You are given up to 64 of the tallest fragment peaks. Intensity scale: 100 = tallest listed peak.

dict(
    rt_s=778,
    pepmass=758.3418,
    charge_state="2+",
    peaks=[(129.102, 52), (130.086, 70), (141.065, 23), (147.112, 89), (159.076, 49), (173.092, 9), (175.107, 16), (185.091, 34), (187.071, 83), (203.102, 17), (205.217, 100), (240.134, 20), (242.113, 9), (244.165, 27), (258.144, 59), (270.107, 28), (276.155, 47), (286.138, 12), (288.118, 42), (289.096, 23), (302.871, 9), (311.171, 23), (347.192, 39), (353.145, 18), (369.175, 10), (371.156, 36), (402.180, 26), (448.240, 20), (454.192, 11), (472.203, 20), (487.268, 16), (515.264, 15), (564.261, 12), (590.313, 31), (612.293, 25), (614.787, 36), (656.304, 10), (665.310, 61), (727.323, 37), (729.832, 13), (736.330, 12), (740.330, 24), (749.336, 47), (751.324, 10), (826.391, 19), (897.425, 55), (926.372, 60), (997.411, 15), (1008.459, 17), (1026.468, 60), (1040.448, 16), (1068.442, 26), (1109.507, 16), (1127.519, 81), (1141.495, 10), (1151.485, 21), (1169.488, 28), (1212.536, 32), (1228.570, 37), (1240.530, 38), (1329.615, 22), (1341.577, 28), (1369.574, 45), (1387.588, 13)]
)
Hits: unassigned
Measured neutral mass: 1514.669 Da

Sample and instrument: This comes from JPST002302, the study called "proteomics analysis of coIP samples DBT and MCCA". The analysed material came from Mus musculus. Sample conditions: genotype: wild type; treatment: IgG control pull-down. Proteolytic enzyme: trypsin. Spectra from Q Exactive, fragmentation method HCD.